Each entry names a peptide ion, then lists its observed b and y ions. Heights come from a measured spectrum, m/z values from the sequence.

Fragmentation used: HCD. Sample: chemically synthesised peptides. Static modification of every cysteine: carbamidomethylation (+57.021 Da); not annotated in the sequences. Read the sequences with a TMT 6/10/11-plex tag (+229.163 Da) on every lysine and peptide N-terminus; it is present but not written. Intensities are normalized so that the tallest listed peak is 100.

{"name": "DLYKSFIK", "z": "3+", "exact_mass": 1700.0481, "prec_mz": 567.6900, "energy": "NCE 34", "productMz": [345.197, 376.276, 458.281, 489.360, 489.805, 533.321, 540.863, 606.855, 621.345, 622.394, 636.428, 663.397, 678.936, 723.460], "intensity": [72, 75, 32, 37, 39, 23, 38, 53, 13, 37, 18, 44, 100, 39], "annotation": ["b1", "y1", "b2", "y2", "b4(2+)", "b5(2+)", "y5(2+)", "b6(2+)", "b3", "y6(2+)", "y3", "b7(2+)", "y7(2+)", "y4"]}

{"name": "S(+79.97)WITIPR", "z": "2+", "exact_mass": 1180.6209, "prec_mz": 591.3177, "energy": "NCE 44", "productMz": [175.119, 272.172, 385.256, 397.169, 486.303, 599.388, 696.332, 785.467], "intensity": [59, 100, 19, 20, 43, 33, 9, 27], "annotation": ["y1", "y2", "y3", "b1", "y4", "y5", "b3", "y6"]}

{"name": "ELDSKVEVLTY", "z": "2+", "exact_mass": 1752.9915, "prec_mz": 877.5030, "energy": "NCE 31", "productMz": [182.081, 283.129, 359.213, 472.297, 516.310, 565.845, 587.324, 630.366, 674.356, 679.900, 736.442, 786.966, 1031.614, 1080.650, 1130.682, 1167.682, 1259.725, 1282.709, 1358.793, 1395.793, 1471.877], "intensity": [2, 5, 10, 4, 9, 13, 31, 95, 2, 99, 100, 49, 2, 1, 2, 12, 4, 2, 3, 4, 2], "annotation": ["y1", "y2", "b1", "b2", "b5(2+)", "b6(2+)", "b3", "b7(2+)", "b4", "b8(2+)", "b9(2+)", "b10(2+)", "b5", "y7", "b6", "y8", "b7", "y9", "b8", "y10", "b9"]}

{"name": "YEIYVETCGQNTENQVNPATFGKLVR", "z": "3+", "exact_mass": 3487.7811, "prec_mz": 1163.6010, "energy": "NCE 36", "productMz": [175.119, 274.187, 372.768, 387.271, 393.234, 401.279, 474.813, 522.276, 525.337, 609.382, 635.360, 666.404, 715.938, 779.967, 798.424, 801.551, 836.988, 897.492, 948.619, 952.034, 1009.055, 1026.535, 1049.667, 1101.595, 1120.704, 1127.582, 1217.757, 1287.613, 1331.800, 1344.634, 1427.721, 1430.868, 1472.693, 1558.927, 1586.736, 1672.970], "intensity": [26, 6, 2, 9, 26, 5, 5, 81, 6, 40, 77, 22, 6, 4, 100, 21, 6, 78, 14, 4, 3, 77, 23, 3, 11, 33, 95, 12, 69, 10, 3, 27, 13, 5, 7, 7], "annotation": ["y1", "y2", "y4(2+)", "y3", "b1", "y5(2+)", "y6(2+)", "b2", "y7(2+)", "y9(2+)", "b3", "y10(2+)", "y11(2+)", "y12(2+)", "b4", "y5", "y13(2+)", "b5", "y6", "y15(2+)", "y16(2+)", "b6", "y7", "y18(2+)", "y8", "b7", "y9", "b8", "y10", "b9", "y23(2+)", "y11", "b10", "y12", "b11", "y13"]}

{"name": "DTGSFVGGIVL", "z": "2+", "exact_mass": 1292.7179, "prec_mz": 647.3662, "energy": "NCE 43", "productMz": [132.102, 231.170, 345.197, 446.245, 503.266, 557.366, 590.298, 704.434, 737.367, 836.435, 893.457, 950.478, 1063.562], "intensity": [7, 23, 14, 7, 9, 2, 53, 2, 100, 27, 42, 100, 7], "annotation": ["y1", "y2", "b1", "b2", "b3", "y6", "b4", "y7", "b5", "b6", "b7", "b8", "b9"]}

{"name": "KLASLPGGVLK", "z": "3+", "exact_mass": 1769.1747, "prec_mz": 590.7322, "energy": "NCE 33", "productMz": [294.218, 294.718, 350.760, 376.276, 386.278, 400.266, 429.794, 456.808, 486.336, 489.360, 534.863, 563.373, 587.428, 588.428, 591.884, 592.384, 641.418, 645.450, 697.960, 700.512, 702.471, 771.549, 799.524, 858.581, 912.608, 971.665, 999.640, 1070.677], "intensity": [4, 1, 8, 21, 18, 52, 53, 3, 100, 26, 4, 7, 3, 5, 13, 7, 12, 10, 4, 1, 21, 5, 73, 12, 3, 19, 4, 1], "annotation": ["b1(2+)", "y3(2+)", "b2(2+)", "y1", "b3(2+)", "y6(2+)", "b4(2+)", "y7(2+)", "b5(2+)", "y2", "b6(2+)", "b7(2+)", "b1", "y3", "b8(2+)", "y10(2+)", "b9(2+)", "y4", "b10(2+)", "b2", "y5", "b3", "y6", "b4", "y7", "b5", "y8", "y9"]}

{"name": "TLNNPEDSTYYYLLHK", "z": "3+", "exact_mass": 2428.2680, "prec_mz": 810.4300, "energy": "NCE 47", "productMz": [257.171, 313.713, 331.218, 376.276, 444.302, 513.335, 558.345, 626.419, 672.388, 739.503, 898.483, 902.566, 1013.510, 1100.542, 1201.590], "intensity": [18, 3, 41, 100, 29, 50, 58, 14, 95, 6, 6, 3, 13, 4, 3], "annotation": ["y2(2+)", "y3(2+)", "b1", "y1", "b2", "y2", "b3", "y3", "b4", "y4", "b6", "y5", "b7", "b8", "b9"]}

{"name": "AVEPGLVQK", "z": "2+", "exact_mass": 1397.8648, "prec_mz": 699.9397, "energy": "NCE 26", "productMz": [301.207, 376.276, 400.276, 435.784, 500.305, 504.334, 529.318, 603.403, 626.371, 683.393, 773.508, 796.477, 870.561, 895.545, 999.604, 1023.604, 1098.672], "intensity": [26, 16, 30, 7, 2, 20, 95, 14, 2, 4, 5, 10, 100, 14, 26, 8, 20], "annotation": ["b1", "y1", "b2", "y6(2+)", "y7(2+)", "y2", "b3", "y3", "b4", "b5", "y5", "b6", "y6", "b7", "y7", "b8", "y8"]}

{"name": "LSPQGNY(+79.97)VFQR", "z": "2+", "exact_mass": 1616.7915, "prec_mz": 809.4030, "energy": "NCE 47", "productMz": [175.119, 303.178, 343.254, 430.286, 450.246, 527.339, 549.314, 655.398, 712.419, 792.344, 826.462, 906.387, 963.408, 1069.492, 1188.520], "intensity": [95, 27, 100, 91, 23, 2, 10, 17, 16, 3, 28, 1, 7, 4, 3], "annotation": ["y1", "y2", "b1", "b2", "y3", "b3", "y4", "b4", "b5", "y5", "b6", "y6", "y7", "b7", "y9"]}

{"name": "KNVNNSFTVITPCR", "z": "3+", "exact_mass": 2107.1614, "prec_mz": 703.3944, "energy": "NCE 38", "productMz": [175.119, 294.218, 351.239, 400.773, 432.202, 457.795, 514.816, 533.250, 558.332, 587.428, 631.867, 646.334, 682.390, 701.471, 731.925, 745.403, 788.467, 800.539, 838.990, 846.450, 914.582, 967.532, 993.519, 1028.625, 1080.551, 1194.594, 1308.636], "intensity": [14, 7, 6, 6, 9, 13, 18, 10, 21, 4, 11, 11, 100, 2, 8, 9, 3, 2, 2, 14, 1, 3, 6, 2, 4, 2, 3], "annotation": ["y1", "b1(2+)", "b2(2+)", "b3(2+)", "y3", "b4(2+)", "b5(2+)", "y4", "b6(2+)", "b1", "b7(2+)", "y5", "b8(2+)", "b2", "b9(2+)", "y6", "b10(2+)", "b3", "b11(2+)", "y7", "b4", "b13(2+)", "y8", "b5", "y9", "y10", "y11"]}

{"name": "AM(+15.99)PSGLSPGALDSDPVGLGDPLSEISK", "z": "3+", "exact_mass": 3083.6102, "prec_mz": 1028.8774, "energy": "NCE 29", "productMz": [301.207, 376.276, 448.243, 463.308, 501.805, 576.392, 632.328, 672.882, 689.349, 705.434, 770.943, 792.466, 802.433, 889.465, 905.551, 1002.603, 1043.539, 1098.583, 1114.576, 1117.630, 1174.652, 1227.661, 1287.736, 1342.687, 1344.757, 1443.826, 1540.878, 1544.746, 1655.905, 1740.868, 1797.889], "intensity": [3, 22, 13, 46, 19, 25, 6, 13, 5, 17, 30, 35, 36, 95, 5, 100, 6, 5, 21, 21, 87, 14, 11, 13, 40, 5, 25, 48, 3, 10, 3], "annotation": ["b1", "y1", "b2", "y2", "y7(2+)", "y3", "b4", "y11(2+)", "b5", "y4", "y13(2+)", "y5", "b6", "b7", "y6", "y7", "b9", "y20(2+)", "b10", "y8", "y9", "b11", "y10", "b12", "y11", "y12", "y13", "b14", "y14", "b16", "b17"]}